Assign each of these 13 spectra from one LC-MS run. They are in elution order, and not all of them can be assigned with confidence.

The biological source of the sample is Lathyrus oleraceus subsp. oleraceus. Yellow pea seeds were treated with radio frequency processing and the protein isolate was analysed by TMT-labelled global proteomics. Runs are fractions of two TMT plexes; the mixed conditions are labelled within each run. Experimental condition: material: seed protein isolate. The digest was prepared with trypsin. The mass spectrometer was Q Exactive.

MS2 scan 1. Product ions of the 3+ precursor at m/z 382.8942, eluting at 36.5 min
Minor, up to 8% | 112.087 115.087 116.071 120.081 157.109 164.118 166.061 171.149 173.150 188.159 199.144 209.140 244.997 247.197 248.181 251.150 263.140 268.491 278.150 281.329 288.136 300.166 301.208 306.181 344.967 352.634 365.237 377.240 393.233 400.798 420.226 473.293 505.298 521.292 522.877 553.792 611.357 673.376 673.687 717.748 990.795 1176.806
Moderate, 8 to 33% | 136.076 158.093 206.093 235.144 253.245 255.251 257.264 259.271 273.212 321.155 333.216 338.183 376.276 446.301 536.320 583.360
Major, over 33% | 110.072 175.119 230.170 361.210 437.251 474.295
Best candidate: (tmt)-MLHVVYR 99%
Mods: a TMT 6/10/11-plex tag on the N-terminus
Chemical formula: C50[13C]4H88N13[15N]O11S
Explained intensity: 72%
Assigned peaks: 110.072 (immonium H); 112.087 (immonium R-NH3); 136.076 (immonium Y); 157.109 (y1-H2O); 158.093 (y1-NH3); 171.149 (int(VV-CO)); 175.119 (y1); 199.144 (int(VV)); 230.170 (tag ion); 235.144 (int(VY-CO)); 251.150 (int(LH)); 263.140 (int(VY)); 306.181 (b3(2+)); 321.155 (y2-NH3); 333.216 (a1); 338.183 (y2); 361.210 (b1); 420.226 (y3-NH3); 437.251 (y3); 446.301 (a2); 474.295 (b2); 536.320 (y4); 583.360 (a3); 611.357 (b3); 673.376 (y5)

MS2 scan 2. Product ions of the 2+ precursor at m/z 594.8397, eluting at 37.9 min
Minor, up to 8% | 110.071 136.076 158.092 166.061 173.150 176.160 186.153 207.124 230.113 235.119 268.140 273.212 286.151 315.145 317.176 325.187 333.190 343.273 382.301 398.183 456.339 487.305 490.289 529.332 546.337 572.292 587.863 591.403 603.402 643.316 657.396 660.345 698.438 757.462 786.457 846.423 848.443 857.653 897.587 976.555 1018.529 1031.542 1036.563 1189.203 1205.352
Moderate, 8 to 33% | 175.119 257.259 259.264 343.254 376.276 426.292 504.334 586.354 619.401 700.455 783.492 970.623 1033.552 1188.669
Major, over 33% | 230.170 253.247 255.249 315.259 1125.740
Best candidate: (tmt)-LWGAQTQR 95%
Mods: a TMT 6/10/11-plex tag on the N-terminus
Chemical formula: C50[13C]4H86N15[15N]O14
Explained intensity: 28%
Assigned peaks: 158.092 (y1-NH3); 175.119 (y1); 230.170 (tag ion); 286.151 (y2-NH3); 315.259 (a1); 343.254 (b1); 529.332 (b2); 586.354 (b3); 643.316 (y6-NH3); 657.396 (b4); 660.345 (y6); 846.423 (y7); 1188.669 (prec)

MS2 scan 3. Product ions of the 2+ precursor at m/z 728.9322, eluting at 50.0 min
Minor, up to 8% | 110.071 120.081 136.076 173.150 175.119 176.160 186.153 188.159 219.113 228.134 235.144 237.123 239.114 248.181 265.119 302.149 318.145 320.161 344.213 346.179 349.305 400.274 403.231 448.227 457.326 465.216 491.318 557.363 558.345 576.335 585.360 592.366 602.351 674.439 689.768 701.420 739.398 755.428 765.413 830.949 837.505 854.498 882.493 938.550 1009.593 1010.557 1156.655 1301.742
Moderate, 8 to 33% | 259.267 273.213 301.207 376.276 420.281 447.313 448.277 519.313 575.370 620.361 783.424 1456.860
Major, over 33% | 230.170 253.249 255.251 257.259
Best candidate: (tmt)-AFATYVQAK(tmt) 99%
Mods: a TMT 6/10/11-plex tag on the N-terminus and a TMT 6/10/11-plex tag on K9
Chemical formula: C63[13C]8H111N13[15N]2O17
Explained intensity: 50%
Assigned peaks: 120.081 (immonium F); 136.076 (immonium Y); 230.170 (tag ion); 273.213 (a1); 301.207 (b1); 302.149 (int(FAT-H2O)); 320.161 (int(FAT)); 376.276 (y1); 420.281 (a2); 447.313 (y2); 448.277 (b2); 491.318 (a3); 519.313 (b3); 557.363 (y3-H2O); 558.345 (y3-NH3); 575.370 (y3); 592.366 (a4); 602.351 (b4-H2O); 620.361 (b4); 674.439 (y4); 755.428 (a5); 765.413 (b5-H2O); 783.424 (b5); 837.505 (y5); 854.498 (a6); 882.493 (b6); 938.550 (y6); 1009.593 (y7); 1010.557 (b7); 1156.655 (y8); 1456.860 (prec)

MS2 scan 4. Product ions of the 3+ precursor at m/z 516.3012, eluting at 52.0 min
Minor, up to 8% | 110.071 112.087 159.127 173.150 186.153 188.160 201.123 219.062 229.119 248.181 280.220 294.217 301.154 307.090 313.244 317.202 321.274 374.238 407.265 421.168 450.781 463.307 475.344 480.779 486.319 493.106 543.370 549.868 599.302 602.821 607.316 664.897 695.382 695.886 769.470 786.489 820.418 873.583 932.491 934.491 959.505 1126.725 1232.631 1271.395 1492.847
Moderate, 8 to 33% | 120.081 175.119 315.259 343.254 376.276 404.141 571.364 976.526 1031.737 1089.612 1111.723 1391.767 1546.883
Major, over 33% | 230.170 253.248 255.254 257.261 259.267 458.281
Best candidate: [+229.1629]-LDIPTK[+229.1629]PC[+45.9877]R 90%
Assigned peaks: 112.087 (immonium R-NH3); 175.119 (y1); 230.170 (tag ion); 307.090 (y2-NH3); 315.259 (a1); 343.254 (b1); 404.141 (y3-NH3); 421.168 (y3); 458.281 (b2); 543.370 (a3); 571.364 (b3); 602.821 (y8(2+)); 769.470 (b5); 959.505 (y6-NH3); 976.526 (y6); 1089.612 (y7); 1126.725 (b6); 1546.883 (prec)

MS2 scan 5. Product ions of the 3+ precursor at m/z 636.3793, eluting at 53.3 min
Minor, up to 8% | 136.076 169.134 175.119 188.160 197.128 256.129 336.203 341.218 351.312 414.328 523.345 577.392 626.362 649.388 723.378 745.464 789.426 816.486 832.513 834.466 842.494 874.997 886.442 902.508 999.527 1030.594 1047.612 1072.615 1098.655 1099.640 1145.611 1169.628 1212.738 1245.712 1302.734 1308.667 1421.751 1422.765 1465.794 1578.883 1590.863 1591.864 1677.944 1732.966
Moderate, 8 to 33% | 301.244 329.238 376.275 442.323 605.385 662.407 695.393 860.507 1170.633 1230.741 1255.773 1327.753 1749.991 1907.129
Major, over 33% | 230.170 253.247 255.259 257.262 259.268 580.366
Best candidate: (tmt)-VLYGPTPVRDGFK(tmt) 99%
Mods: a TMT 6/10/11-plex tag on the N-terminus and a TMT 6/10/11-plex tag on K13
Chemical formula: C84[13C]8H145N19[15N]2O22
Explained intensity: 44%
Assigned peaks: 136.076 (immonium Y); 230.170 (tag ion); 256.129 (int(GPT)); 301.244 (a1); 329.238 (b1); 376.275 (y1); 414.328 (a2); 442.323 (b2); 523.345 (y2); 577.392 (a3); 580.366 (y3); 605.385 (b3); 662.407 (b4); 695.393 (y4); 832.513 (a6); 834.466 (y5-NH3); 842.494 (b6-H2O); 860.507 (b6); 1030.594 (y7-NH3); 1047.612 (y7); 1212.738 (b9); 1245.712 (y9); 1302.734 (y10); 1327.753 (b10); 1465.794 (y11); 1578.883 (y12)

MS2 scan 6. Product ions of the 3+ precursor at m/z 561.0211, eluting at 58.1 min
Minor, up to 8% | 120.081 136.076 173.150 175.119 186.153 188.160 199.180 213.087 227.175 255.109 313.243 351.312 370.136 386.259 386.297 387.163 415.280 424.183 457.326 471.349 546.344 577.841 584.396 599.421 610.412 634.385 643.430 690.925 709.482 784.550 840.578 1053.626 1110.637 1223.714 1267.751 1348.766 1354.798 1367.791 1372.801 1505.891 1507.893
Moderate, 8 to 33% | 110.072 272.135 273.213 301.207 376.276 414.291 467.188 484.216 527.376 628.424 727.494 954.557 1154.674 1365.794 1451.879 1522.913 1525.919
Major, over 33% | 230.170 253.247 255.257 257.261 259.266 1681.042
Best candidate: (tmt)-ALISLFK(tmt)FQR 90%
Mods: a TMT 6/10/11-plex tag on the N-terminus and a TMT 6/10/11-plex tag on K7
Chemical formula: C75[13C]8H135N17[15N]2O17
Explained intensity: 30%
Assigned peaks: 120.081 (immonium F); 175.119 (y1); 230.170 (tag ion); 273.213 (a1); 301.207 (b1); 386.297 (a2); 414.291 (b2); 527.376 (b3); 577.841 (y7(2+)); 634.385 (y8(2+)); 690.925 (y9(2+)); 709.482 (b5-H2O); 727.494 (b5); 954.557 (y5); 1154.674 (y7); 1267.751 (y8); 1681.042 (prec)

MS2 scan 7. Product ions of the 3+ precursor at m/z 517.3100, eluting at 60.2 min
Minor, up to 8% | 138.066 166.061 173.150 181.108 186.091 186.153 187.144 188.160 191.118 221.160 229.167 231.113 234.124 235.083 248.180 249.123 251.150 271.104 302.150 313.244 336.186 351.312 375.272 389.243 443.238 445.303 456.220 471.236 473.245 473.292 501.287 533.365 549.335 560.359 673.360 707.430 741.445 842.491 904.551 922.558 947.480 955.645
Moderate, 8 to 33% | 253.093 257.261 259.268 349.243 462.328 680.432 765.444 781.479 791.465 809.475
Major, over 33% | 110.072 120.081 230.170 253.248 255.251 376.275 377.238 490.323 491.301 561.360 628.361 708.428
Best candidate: (tmt)-FLAFTLHDK(tmt) 99%
Mods: a TMT 6/10/11-plex tag on the N-terminus and a TMT 6/10/11-plex tag on K9
Chemical formula: C69[13C]8H118N14[15N]2O17
Explained intensity: 74%
Assigned peaks: 110.072 (immonium H); 120.081 (immonium F); 230.170 (tag ion); 231.113 (int(FT-H2O)); 249.123 (int(FT)); 251.150 (int(LH)); 253.093 (int(HD)); 349.243 (a1); 376.275 (y1); 377.238 (b1); 462.328 (a2); 473.292 (y2-H2O); 490.323 (b2); 491.301 (y2); 533.365 (a3); 561.360 (b3); 628.361 (y3); 680.432 (a4); 708.428 (b4); 741.445 (y4); 781.479 (a5); 791.465 (b5-H2O); 809.475 (b5); 842.491 (y5); 904.551 (b6-H2O); 922.558 (b6)

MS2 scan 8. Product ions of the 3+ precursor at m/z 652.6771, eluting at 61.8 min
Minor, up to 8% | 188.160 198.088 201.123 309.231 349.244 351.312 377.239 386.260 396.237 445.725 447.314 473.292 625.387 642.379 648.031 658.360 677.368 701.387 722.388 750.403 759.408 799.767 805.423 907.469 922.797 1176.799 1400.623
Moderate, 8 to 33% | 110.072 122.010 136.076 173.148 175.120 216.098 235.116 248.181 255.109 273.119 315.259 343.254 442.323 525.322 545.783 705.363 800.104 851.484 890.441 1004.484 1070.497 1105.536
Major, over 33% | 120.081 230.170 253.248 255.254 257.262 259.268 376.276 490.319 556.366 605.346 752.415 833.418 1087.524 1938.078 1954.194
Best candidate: [+229.1629]-IVNC[+45.9877]QGNTVFDNK[+229.1629] 90%
Assigned peaks: 120.081 (immonium F); 198.088 (int(NT-H2O)); 201.123 (int(TV)); 216.098 (int(NT)); 230.170 (tag ion); 255.109 (int(GNT-H2O)); 273.119 (int(GNT)); 315.259 (a1); 343.254 (b1); 376.276 (y1); 442.323 (b2); 473.292 (y2-NH3); 490.319 (y2); 556.366 (b3); 605.346 (y3); 677.368 (a4); 705.363 (b4); 752.415 (y4); 805.423 (a5); 833.418 (b5); 851.484 (y5); 890.441 (b6); 1004.484 (b7); 1087.524 (b8-H2O); 1105.536 (b8)

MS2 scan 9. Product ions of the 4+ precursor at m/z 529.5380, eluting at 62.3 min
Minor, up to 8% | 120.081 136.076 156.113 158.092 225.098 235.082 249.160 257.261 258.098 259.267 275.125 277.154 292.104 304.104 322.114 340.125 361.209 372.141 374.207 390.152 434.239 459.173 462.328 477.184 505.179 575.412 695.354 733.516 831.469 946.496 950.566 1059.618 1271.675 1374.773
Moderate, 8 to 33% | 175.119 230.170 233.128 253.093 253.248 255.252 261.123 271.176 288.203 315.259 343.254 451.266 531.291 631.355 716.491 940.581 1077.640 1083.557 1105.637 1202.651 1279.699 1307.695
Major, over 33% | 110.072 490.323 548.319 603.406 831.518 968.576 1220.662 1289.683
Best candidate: (tmt)-LFLLDHHDSIM(ox)PYLR 65%; else (tmt)-LFILDHHDSLM(ox)PYLR 35%
Assigned peaks (first sequence): 110.072 (immonium H); 120.081 (immonium F); 136.076 (immonium Y); 158.092 (y1-NH3); 175.119 (y1); 225.098 (int(DH-CO)); 230.170 (tag ion); 233.128 (int(PY-CO)); 249.160 (int(YL-CO)); 253.093 (int(DH)); 261.123 (int(PY)); 271.176 (y2-NH3); 275.125 (int(HH)); 277.154 (int(YL)); 288.203 (y2); 315.259 (a1); 322.114 (int(HDS-H2O)); 340.125 (int(HDS)); 343.254 (b1); 374.207 (int(PYL)); 390.152 (int(DHH)); 434.239 (y3-NH3); 451.266 (y3); 462.328 (a2); 477.184 (int(HHDS)); 490.323 (b2); 505.179 (int(DHHD)); 531.291 (y4-NH3); 548.319 (y4); 575.412 (a3); 603.406 (b3); 631.355 (y5-CH4SO); 695.354 (y5); 716.491 (b4); 831.469 (y7-CH4SO); 831.518 (b5); 940.581 (a6); 946.496 (y8-CH4SO); 950.566 (b6-H2O); 968.576 (b6); 1077.640 (a7); 1083.557 (y9-CH4SO); 1105.637 (b7); 1202.651 (b8-H2O); 1220.662 (b8); 1279.699 (a9); 1289.683 (b9-H2O); 1307.695 (b9)

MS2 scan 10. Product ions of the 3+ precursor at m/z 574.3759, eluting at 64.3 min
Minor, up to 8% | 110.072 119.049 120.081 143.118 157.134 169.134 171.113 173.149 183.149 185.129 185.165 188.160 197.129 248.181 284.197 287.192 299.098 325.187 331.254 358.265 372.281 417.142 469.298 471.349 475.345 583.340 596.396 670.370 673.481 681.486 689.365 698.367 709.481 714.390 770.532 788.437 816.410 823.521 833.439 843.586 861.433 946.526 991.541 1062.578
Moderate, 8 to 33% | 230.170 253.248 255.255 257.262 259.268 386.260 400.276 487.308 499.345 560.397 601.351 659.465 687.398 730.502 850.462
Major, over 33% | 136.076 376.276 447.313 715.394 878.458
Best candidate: (tmt)-GVLPLNQPVVVK(tmt) 90%
Mods: a TMT 6/10/11-plex tag on the N-terminus and a TMT 6/10/11-plex tag on K12
Chemical formula: C75[13C]8H143N17[15N]2O19
Explained intensity: 17%
Assigned peaks: 230.170 (tag ion); 287.192 (b1); 358.265 (a2); 376.276 (y1); 386.260 (b2); 471.349 (a3); 475.345 (y2); 499.345 (b3); 596.396 (b4); 673.481 (y4); 681.486 (a5); 709.481 (b5); 770.532 (y5); 823.521 (b6)
Further peaks fit a co-eluting peptide: (tmt)-GISNNYIAVLAK(tmt) (3+, m/z 574.35): 400.276 (b2); 447.313 (y2); 487.308 (b3); 560.397 (y3); 601.351 (b4); 659.465 (y4); 715.394 (b5); 730.502 (y5); 843.586 (y6); 878.458 (b6); 991.541 (b7); 1062.578 (b8)

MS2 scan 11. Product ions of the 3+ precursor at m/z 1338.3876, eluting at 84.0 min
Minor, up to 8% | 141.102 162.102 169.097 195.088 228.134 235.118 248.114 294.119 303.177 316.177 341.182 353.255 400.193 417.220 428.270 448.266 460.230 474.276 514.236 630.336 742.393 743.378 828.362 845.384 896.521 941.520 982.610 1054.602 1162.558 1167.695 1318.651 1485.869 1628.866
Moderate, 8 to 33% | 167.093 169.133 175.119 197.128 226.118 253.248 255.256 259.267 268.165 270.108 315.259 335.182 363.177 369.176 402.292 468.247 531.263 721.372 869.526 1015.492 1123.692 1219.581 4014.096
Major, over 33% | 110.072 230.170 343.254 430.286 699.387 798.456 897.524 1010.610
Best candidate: (tmt)-LSPGDVVIIPAGHPVAITASSNLNLLAFGINAENNER 90%
Mods: a TMT 6/10/11-plex tag on the N-terminus
Chemical formula: C175[13C]4H291N48[15N]O55
Explained intensity: 74%
Assigned peaks: 110.072 (immonium H); 141.102 (int(PA-CO)); 167.093 (int(GH-CO)); 169.097 (int(PA)); 169.133 (int(PV-CO)); 175.119 (y1); 195.088 (int(GH)); 197.128 (int(PV)); 226.118 (int(PAG)); 228.134 (int(NL)); 230.170 (tag ion); 235.118 (int(HP)); 268.165 (int(PVA)); 270.108 (int(PGD)); 315.259 (a1); 343.254 (b1); 363.177 (int(PAGH)); 369.176 (int(PGDV)); 400.193 (y3-H2O); 402.292 (a2); 430.286 (b2); 460.230 (int(PAGHP)); 468.247 (int(PGDVV)); 514.236 (y4-H2O); 699.387 (b5); 798.456 (b6); 828.362 (y7-H2O); 869.526 (a7); 897.524 (b7); 982.610 (a8); 1010.610 (b8); 1015.492 (y19-NH3(2+)); 1123.692 (b9); 1485.869 (b13)

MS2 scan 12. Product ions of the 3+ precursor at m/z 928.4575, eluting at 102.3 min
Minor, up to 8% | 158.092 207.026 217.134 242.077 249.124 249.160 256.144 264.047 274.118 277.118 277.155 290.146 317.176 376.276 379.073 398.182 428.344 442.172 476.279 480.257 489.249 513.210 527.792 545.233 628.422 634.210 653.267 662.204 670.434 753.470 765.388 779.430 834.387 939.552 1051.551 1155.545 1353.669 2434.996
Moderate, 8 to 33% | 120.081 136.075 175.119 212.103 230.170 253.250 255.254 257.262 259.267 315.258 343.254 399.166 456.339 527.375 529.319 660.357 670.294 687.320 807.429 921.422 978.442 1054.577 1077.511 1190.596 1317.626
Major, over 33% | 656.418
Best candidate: [+229.1629]-IIAEPWDC[+45.9877]GGLYLVGSFPNWDR 90%
Assigned peaks: 120.081 (immonium F); 136.075 (immonium Y); 158.092 (y1-NH3); 175.119 (y1); 207.026 (int(C[+45.9877]G)); 212.103 (int(PN)); 230.170 (tag ion); 249.160 (int(LY-CO)); 264.047 (int(C[+45.9877]GG)); 277.155 (int(LY)); 290.146 (y2); 315.258 (a1); 343.254 (b1); 379.073 (int(DC[+45.9877]GG)); 398.182 (int(PNW)); 399.166 (int(PWD)); 428.344 (a2); 456.339 (b2); 513.210 (int(PNWD)); 527.375 (b3); 628.422 (a4); 656.418 (b4); 662.204 (int(PWDC[+45.9877]GG)); 670.294 (y5-NH3); 687.320 (y5); 753.470 (b5); 834.387 (y6); 921.422 (y7); 939.552 (b6); 978.442 (y8); 1054.577 (b7); 1077.511 (y9); 1190.596 (y10); 1317.626 (b10); 1353.669 (y11)

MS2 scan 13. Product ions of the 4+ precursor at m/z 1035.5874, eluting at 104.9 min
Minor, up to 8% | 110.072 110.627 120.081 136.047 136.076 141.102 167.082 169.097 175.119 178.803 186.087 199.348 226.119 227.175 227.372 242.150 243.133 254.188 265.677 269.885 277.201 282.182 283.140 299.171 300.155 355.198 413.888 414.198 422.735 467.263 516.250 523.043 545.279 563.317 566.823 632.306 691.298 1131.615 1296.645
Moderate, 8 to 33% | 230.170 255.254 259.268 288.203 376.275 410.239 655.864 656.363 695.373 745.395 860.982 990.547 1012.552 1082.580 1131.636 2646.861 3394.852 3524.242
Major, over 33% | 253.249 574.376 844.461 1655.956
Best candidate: (tmt)-DAESIVPAIQGIDALIILTSAVPQM(ox)K(tmt)PGFDPTK(tmt) 90%
Mods: a TMT 6/10/11-plex tag on the N-terminus, oxidation on M25, a TMT 6/10/11-plex tag on K26 and a TMT 6/10/11-plex tag on K33
Chemical formula: C179[13C]12H315N40[15N]3O55S
Explained intensity: 53%
Assigned peaks: 120.081 (immonium F); 230.170 (tag ion); 282.182 (int(PAI)); 299.171 (int(IQG)); 300.155 (int(IDA)); 355.198 (int(SAVP)); 376.275 (y1); 410.239 (int(PAIQ)); 414.198 (int(QGID)); 467.263 (int(PAIQG)); 545.279 (b3); 574.376 (y3); 632.306 (b4); 745.395 (b5); 844.461 (b6); 990.547 (y7); 1012.552 (b8); 1655.956 (y11-CH4SO)